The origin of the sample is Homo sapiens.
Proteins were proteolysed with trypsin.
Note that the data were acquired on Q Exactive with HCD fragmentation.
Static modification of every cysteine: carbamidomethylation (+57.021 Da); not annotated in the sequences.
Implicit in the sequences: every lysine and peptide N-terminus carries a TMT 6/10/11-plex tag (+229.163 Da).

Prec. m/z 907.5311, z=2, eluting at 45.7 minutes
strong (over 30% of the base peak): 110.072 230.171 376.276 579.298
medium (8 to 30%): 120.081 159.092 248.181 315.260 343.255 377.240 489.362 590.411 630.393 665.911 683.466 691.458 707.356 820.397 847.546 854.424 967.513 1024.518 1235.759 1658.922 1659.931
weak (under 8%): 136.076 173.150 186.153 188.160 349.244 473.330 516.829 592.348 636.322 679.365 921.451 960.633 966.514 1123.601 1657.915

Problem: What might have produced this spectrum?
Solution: FSDGAFLGVTTLK, probability 0.99

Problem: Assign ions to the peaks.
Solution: 120.081 F immonium; 230.171 tag ion; 349.244 a_1+; 376.276 y_1+; 377.240 b_1+; 489.362 y_2+; 579.298 b_3+; 590.411 y_3+; 636.322 b_4+; 679.365 a_5+; 691.458 y_4+; 707.356 b_5+; 847.546 y_6+; 854.424 b_6+; 960.633 y_7+; 967.513 b_7+; 1123.601 b_9+; 1235.759 y_10+

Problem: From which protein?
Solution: Chondroadherin (CHAD, O15335), residues 259 to 271.

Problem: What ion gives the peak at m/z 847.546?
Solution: m/z 847.546 = y_6+; the last 6 residues (GVTTLK), charge 1+.